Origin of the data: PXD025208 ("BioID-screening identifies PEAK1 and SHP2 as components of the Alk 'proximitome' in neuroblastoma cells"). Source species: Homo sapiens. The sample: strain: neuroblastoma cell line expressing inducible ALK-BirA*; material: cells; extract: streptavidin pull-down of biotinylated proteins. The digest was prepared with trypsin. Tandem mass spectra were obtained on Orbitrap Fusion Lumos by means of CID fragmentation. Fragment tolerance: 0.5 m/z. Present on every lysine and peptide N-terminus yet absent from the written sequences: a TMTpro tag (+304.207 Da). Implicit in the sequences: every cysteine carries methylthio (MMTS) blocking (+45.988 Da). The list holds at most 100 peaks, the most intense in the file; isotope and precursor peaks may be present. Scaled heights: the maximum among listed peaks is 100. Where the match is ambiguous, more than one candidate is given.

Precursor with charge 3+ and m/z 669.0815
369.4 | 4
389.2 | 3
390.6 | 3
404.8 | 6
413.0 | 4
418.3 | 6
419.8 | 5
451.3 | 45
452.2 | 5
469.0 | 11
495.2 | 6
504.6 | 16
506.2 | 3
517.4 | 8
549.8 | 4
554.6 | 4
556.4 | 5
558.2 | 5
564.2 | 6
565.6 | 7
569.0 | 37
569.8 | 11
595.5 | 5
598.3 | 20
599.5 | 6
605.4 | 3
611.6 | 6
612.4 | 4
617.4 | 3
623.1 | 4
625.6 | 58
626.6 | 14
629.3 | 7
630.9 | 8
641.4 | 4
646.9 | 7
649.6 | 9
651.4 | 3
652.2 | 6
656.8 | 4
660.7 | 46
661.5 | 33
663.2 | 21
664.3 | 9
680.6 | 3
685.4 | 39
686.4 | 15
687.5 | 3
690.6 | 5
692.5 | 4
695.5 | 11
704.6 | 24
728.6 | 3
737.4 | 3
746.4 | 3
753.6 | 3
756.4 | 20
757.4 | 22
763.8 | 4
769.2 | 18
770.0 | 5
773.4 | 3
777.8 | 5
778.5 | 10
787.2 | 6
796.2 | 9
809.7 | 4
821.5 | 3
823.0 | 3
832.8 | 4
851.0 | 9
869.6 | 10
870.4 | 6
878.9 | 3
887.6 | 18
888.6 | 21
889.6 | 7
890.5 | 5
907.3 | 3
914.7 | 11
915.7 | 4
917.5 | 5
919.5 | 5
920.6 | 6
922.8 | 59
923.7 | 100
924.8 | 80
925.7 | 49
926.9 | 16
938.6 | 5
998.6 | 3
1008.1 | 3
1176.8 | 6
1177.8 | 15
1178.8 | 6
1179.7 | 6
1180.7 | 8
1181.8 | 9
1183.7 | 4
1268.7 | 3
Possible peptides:
1. KAQAELASFK | 99%
Chemical formula: C73[13C]21H156N16[15N]6O24 | Error: +1.9 ppm | Protein: Golgin subfamily B member 1 (GOLGB1, Q14789) | Taxon: Homo sapiens | Observed mass: 2004.223 Da
Explained peaks: 451.3: y1, 452.2: y1 M+1, 469.0: b3 2+, 504.6: b4 2+, 569.0: b5 2+, 598.3: y2, 625.6: b6 2+, 660.7: b7 2+, 663.2: p-H2O 3+, 685.4: y3, 686.4: y3 M+1, 695.5: b8-H2O 2+, 704.6: b8 2+, 737.4: b1, 756.4: y4, 769.2: b9-H2O 2+, 778.5: b9 2+, 869.6: y5, 870.4: y5 M+1, 998.6: y6, 1180.7: y8-NH3, 1268.7: y9